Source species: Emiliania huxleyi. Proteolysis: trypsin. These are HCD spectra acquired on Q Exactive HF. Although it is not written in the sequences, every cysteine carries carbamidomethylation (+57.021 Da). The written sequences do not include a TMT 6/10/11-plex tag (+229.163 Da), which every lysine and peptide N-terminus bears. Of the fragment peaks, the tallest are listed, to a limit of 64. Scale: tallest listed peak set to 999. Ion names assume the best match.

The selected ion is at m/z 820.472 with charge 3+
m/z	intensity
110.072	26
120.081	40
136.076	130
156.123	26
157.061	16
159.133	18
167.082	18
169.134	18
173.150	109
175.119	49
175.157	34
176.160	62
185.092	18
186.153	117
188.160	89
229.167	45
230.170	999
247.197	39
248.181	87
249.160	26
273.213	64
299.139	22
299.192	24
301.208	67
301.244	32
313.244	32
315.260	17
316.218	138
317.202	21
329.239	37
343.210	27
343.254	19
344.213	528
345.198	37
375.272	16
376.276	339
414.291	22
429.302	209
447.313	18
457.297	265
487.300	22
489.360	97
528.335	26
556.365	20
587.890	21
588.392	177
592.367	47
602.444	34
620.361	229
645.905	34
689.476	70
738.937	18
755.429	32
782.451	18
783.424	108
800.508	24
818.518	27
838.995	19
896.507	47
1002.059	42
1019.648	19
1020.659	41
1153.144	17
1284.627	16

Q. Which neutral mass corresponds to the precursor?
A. Subtract 1.00728 from the m/z and multiply the result by 3: 2458.394 Da.

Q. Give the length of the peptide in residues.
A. 15 residues long.

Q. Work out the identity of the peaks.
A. {"376.276": "y1", "489.360": "y2", "602.444": "y3", "689.476": "y4", "818.518": "y5", "588.392": "y6 2+", "645.905": "y7 2+", "738.937": "y9 2+", "782.451": "y10 2+", "838.995": "y11 2+", "1002.059": "y13 2+", "344.213": "b1", "457.297": "b2", "620.361": "b3", "783.424": "b4", "896.507": "b5", "1284.627": "b9", "800.508": "y5-H2O", "316.218": "a1", "429.302": "a2", "592.367": "a3", "755.429": "a4", "136.076": "imm Y", "230.170": "tag ion"}

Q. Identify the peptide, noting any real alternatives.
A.
1) NIYYISGEDKESLLK | high, 99%